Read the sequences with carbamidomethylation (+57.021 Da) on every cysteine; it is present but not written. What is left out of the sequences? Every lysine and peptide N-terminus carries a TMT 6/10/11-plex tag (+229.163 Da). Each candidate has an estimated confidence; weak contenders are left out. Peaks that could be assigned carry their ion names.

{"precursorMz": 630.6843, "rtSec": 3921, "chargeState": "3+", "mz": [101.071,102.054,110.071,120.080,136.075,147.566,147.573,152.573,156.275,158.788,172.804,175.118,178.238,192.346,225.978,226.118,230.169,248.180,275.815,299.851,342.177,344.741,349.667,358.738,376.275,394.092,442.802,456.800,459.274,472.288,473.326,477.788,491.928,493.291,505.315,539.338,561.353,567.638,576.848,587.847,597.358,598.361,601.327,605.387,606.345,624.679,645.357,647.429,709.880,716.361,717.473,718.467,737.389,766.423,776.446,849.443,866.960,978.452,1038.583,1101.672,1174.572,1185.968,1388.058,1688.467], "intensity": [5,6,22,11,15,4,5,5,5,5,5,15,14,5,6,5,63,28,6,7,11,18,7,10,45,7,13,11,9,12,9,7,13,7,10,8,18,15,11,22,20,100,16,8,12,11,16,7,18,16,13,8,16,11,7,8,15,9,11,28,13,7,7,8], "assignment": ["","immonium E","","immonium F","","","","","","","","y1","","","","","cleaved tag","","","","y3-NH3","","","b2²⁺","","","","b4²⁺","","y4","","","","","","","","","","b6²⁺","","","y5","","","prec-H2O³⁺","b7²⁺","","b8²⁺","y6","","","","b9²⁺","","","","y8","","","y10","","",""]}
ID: KEPVFN[Deamidated]DELPSR
Confidence: confident, 98%
Mods: deamidation on N6; Molecular formula: C79[13C]8H138N18[15N]2O26; Theoretical neutral mass: 1889.0300 Da; Matched intensity: 31%; Cleavages seen: 7 of 11; From protein: Flavin-containing monooxygenase (LOC101086441, A0ABI7WA93); Residues: 280-291; Taxon: Felis catus

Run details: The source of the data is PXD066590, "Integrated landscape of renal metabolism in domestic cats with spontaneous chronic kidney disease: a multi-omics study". The material is from Felis catus. Digestion enzyme: trypsin. Note that the instrument was Orbitrap Fusion Lumos.